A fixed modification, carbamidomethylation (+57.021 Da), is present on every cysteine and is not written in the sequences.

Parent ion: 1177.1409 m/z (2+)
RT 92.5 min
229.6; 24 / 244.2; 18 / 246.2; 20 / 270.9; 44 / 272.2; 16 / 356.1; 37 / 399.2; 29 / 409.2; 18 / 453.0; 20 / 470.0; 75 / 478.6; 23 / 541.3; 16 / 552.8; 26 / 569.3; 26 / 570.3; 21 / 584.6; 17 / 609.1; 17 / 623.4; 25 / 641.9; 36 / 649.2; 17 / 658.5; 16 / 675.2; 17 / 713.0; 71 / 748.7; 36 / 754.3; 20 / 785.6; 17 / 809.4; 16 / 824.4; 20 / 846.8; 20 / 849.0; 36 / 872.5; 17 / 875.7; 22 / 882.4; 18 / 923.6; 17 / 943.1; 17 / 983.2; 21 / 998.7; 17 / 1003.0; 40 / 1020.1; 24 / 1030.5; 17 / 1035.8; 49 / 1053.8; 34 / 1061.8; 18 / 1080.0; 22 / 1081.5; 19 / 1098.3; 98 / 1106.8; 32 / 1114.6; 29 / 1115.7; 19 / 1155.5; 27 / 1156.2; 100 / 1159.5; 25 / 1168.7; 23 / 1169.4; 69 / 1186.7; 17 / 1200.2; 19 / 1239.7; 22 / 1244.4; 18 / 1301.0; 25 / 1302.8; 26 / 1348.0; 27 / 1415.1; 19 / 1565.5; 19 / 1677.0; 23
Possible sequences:
1. [+43.0058]-VQQAVDAGKLDANAAVTVEALVK, 0.85
2. something else, 0.15
Precursor mass error: +1.0 ppm
Backbone bonds with an ion: 10 of 22
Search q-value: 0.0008
Measured neutral mass: 2352.267 Da
Fragment matches: 470.0 (b4), 713.0 (b14²⁺), 270.9 (b2), 641.9 (y13-H2O²⁺), 748.7 (b15²⁺), 1053.8 (b10), 1114.6 (y11), 399.2 (b3), 569.3 (b5), 1239.7 (b12), 453.0 (b4-NH3), 246.2 (y2), 1115.7 (y11 M+1), 923.6 (b9-NH3), 658.5 (y6), 541.3 (a5 or y5-H2O)

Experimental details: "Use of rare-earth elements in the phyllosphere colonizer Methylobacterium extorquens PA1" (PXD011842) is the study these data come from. Species of origin: Methylorubrum extorquens PA1. Conditions of this sample: strain: PA1; material: bacterial cells. Protein cleavage by trypsin. Acquired on Orbitrap Fusion with HCD. Fragment tolerance: 0.5 m/z.